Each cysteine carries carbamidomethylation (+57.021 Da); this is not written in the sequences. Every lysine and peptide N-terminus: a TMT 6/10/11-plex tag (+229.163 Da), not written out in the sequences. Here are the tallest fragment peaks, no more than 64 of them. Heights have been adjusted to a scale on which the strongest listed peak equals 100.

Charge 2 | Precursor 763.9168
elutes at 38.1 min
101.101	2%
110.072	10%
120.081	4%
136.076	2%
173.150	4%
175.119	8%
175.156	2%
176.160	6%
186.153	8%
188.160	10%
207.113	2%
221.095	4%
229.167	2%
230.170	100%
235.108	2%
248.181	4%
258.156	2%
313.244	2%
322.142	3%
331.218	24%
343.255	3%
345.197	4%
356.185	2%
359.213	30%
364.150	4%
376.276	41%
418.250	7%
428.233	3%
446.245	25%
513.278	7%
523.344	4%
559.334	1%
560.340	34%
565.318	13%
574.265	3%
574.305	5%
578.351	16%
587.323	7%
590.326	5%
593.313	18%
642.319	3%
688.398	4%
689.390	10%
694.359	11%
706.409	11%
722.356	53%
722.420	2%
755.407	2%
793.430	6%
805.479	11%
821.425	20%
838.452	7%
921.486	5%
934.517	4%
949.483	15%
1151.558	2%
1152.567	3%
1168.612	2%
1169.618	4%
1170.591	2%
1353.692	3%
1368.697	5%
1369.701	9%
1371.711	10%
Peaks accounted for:
376.28 y1
578.35 y2
706.41 y3
805.48 y4
934.52 y5
1168.61 y7
359.21 b1
446.25 b2
593.31 b3
722.36 b4
821.43 b5
949.48 b6
1151.56 b7
560.34 y2-H2O
688.40 y3-H2O
428.23 b2-H2O
331.22 a1
418.25 a2
565.32 a3
694.36 a4
793.43 a5
921.49 a6
755.41 precursor-NH3(2+)
207.11 internal-SF-CO
235.11 internal-SF
364.15 internal-SFE
120.08 immonium F
230.17 cleaved tag
Putative peptide: ESFEVQW(+15.99)K
Certainty: fairly confident
Explained intensity: 74%
Backbone bonds with an ion: 7 of 7
Taxon: Mus musculus
Precursor neutral mass: 1525.819 Da
Order not fixed by the main ion series: none

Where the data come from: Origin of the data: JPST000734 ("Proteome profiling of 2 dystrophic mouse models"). The sample was taken from Mus musculus. Digestion: trypsin. Run on Q Exactive, fragmented with HCD.